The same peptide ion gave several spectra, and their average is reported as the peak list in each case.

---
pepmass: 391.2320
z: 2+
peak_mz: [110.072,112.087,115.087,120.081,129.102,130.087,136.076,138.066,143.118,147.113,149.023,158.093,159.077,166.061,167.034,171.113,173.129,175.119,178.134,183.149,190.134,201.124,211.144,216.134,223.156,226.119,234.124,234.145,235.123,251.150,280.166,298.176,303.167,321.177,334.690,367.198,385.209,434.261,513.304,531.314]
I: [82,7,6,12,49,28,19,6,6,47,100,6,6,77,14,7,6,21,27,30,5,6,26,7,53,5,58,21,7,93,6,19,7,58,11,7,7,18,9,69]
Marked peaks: 147.11 y1; 234.15 y2; 321.18 y3; 434.26 y4; 531.31 y5; 334.69 y6^2; 251.15 b2; 129.10 y1-H2O; 130.09 y1-NH3; 216.13 y2-H2O; 303.17 y3-H2O; 513.30 y5-H2O; 223.16 a2; 173.13 internal LS-CO; 183.15 internal PL-CO; 201.12 internal LS; 211.14 internal PL; 235.12 internal HP; 280.17 internal PLS-H2O; 298.18 internal PLS; 385.21 internal PLSS; 110.07 Imm-H
Assignment: LHPLSSK (99%)
Elemental formula: C35H60N10O10 | Monoisotopic mass: 780.4494 Da | Bond coverage: 6 of 6 | Protein: RNase adapter protein RapZ (rapZ, P0A894) | Residues: 102-108

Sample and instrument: The origin of the sample is Escherichia coli. The data were collected using HCD fragmentation.